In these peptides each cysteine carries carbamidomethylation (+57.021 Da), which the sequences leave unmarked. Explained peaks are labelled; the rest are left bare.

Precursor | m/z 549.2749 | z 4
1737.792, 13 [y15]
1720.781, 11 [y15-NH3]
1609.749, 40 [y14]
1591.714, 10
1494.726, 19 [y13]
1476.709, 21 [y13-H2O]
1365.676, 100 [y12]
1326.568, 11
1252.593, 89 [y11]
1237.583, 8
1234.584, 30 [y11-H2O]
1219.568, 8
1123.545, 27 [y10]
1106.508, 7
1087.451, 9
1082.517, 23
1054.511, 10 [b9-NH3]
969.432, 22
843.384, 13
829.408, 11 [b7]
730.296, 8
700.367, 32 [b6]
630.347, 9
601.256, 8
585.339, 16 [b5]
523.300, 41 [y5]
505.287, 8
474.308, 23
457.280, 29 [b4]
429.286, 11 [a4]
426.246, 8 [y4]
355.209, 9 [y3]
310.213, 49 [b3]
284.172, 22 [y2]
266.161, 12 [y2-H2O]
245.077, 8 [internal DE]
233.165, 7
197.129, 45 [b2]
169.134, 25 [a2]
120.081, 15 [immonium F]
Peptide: PVIFQDELEERGEEPAAHK [firm, 99%]
Modifications: none | Formula: C96H148N26O33 | Precursor mass error: +0.1 ppm | Matched intensity: 80% | Measured neutral mass: 2193.070 Da | Cleavage: one end was not made by the enzyme | Residues whose order the peaks leave open: P1-V2, E10-E14, H18-K19

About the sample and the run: The study covers Spodoptera frugiperda and Trichoplusia ni. Sample details: strain: High Five; material: cells; extract: tryptic peptides, high pH reversed-phase prefractionated; method: MaxQuant Andromeda peak list, HCD FTMS. The proteins had been digested by trypsin. The peak lists were processed by MaxQuant, which moves fragments of known charge to their 1+ m/z.